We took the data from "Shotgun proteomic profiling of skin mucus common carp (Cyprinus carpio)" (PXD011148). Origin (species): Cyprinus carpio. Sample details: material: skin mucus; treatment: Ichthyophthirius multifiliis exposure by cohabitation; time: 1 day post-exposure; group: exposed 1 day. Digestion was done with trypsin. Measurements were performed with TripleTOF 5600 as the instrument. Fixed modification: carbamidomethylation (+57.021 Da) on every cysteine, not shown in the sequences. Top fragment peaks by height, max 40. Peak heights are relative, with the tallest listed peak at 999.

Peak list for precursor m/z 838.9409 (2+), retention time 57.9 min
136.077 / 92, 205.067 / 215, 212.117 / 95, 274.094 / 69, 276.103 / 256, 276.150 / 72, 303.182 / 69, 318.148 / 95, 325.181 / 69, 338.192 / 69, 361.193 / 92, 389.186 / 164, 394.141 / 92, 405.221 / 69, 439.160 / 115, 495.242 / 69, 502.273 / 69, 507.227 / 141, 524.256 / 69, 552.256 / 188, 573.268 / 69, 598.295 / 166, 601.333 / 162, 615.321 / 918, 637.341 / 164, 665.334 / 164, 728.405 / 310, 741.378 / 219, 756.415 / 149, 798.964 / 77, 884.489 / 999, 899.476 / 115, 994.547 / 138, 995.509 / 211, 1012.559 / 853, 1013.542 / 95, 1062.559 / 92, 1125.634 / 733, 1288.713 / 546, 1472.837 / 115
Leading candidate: GM(+15.99)ALYIQGVIPTNAGR (near certain, 99%)
Chemical formula: C73H121N21O22S
Precursor error: -2.6 ppm
Share of listed intensity explained: 79%
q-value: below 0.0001
Order not fixed by the main ion series: G1-M2, G8-V9, P11-N13, A14-R16
Identified fragments:
884.489	y9+
615.321	y6+
1012.559	y10+
1125.634	y11+
1288.713	y12+
728.405	y7+
276.103	b3+
205.067	b2+
995.509	y10-NH3+
552.256	b5+
598.295	y6-NH3+
389.186	b4+
637.341	a6+
665.334	b6+
601.333	b6-CH4SO+
994.547	y10-H2O+
1472.837	y14+
361.193	a4+
136.077	Imm-Y
1062.559	b10+
303.182	y3+
524.256	a5+